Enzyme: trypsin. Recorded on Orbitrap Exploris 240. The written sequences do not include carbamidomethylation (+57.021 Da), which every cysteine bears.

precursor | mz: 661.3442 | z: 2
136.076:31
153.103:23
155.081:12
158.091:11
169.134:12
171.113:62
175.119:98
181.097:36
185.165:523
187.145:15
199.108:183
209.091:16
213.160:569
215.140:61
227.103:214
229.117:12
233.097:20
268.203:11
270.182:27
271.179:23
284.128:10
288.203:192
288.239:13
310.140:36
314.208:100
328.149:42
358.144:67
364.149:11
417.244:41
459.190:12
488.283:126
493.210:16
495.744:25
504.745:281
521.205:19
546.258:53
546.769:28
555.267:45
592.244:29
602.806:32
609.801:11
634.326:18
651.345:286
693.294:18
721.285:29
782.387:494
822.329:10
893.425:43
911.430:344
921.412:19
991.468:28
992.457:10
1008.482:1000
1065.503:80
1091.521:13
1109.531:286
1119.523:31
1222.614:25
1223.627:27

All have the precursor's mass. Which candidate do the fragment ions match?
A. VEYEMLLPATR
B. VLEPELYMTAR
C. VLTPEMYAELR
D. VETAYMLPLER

Answer: C (VLTPEMYAELR). Looking at matched b and y ions, we get 3 for A, 5 for B, 14 for C and 4 for D.

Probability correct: 99%
Fragment assignments: 136.076: imm Y, 158.091: y1-NH3, 171.113: int(TP-CO), 175.119: y1, 181.097: int(TP-H2O), 185.165: a2, 187.145: int(LT-CO), 199.108: int(TP), 209.091: int(PE-H2O), 213.160: b2, 215.140: int(LT), 227.103: int(PE), 271.179: y2-NH3, 288.203: y2, 310.140: int(TPE-H2O), 314.208: b3, 328.149: int(TPE), 358.144: int(PEM), 364.149: int(YAE), 417.244: y3, 459.190: int(TPEM), 488.283: y4, 495.744: y8-H2O^2+, 504.745: y8^2+, 521.205: int(PEMY), 546.258: y9-H2O^2+, 555.267: y9^2+, 592.244: int(PEMYA), 602.806: y10-H2O^2+, 634.326: y5-NH3, 651.345: y5, 721.285: int(PEMYAE), 782.387: y6, 893.425: y7-H2O, 911.430: y7, 1008.482: y8, 1091.521: y9-H2O, 1109.531: y9, 1222.614: y10, 1223.627: y10 M+1